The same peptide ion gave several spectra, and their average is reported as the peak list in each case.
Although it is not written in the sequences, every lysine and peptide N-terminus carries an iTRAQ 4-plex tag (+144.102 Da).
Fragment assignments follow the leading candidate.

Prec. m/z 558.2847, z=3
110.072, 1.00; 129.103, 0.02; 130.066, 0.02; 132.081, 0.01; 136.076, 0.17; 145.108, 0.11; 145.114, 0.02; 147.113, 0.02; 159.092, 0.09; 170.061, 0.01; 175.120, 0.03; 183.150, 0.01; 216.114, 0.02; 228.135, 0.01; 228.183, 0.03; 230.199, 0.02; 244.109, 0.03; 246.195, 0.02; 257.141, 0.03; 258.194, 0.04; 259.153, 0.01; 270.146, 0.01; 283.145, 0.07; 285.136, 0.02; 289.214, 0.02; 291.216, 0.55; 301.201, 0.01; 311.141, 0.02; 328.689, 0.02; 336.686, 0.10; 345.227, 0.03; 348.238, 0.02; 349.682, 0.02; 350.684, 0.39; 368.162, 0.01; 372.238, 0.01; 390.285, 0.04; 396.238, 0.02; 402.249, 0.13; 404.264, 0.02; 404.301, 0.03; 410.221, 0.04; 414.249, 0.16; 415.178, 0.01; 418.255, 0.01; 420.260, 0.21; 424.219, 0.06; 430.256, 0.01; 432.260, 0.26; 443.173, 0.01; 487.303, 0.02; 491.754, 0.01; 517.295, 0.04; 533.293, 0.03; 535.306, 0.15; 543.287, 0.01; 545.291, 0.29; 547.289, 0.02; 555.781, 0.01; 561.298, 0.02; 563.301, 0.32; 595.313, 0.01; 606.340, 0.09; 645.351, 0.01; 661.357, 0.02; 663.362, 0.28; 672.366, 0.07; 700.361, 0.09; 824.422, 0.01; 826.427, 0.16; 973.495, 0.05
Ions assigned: {"110.07": "imm H", "136.08": "imm Y", "145.11": "tag ion", "159.09": "imm W", "216.11": "int GW-CO", "230.20": "a1", "244.11": "int GW", "257.14": "int HF-CO", "258.19": "b1", "283.15": "int FY-CO", "285.14": "int HF", "291.22": "y1", "311.14": "int FY", "345.23": "b2", "350.68": "b5++", "368.16": "int FYG", "402.25": "y2-H2O", "404.26": "a3", "414.25": "b3-H2O", "420.26": "y2", "424.22": "b6++", "432.26": "b3", "443.17": "int SSMH", "535.31": "a4", "545.29": "b4-H2O", "555.78": "y7++", "563.30": "b4", "606.34": "y3", "645.35": "y4-H2O", "663.36": "y4", "672.37": "a5", "700.36": "b5", "826.43": "y5", "973.50": "y6"}
Shortlist: {"LSSMHFYGWEK": "99%"}
Modifications: only the fixed ones
Calculated mass: 1671.8323 Da
Order taken from the database: none

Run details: The origin of the sample is Plasmodium falciparum. The peptide ions were fragmented by HCD.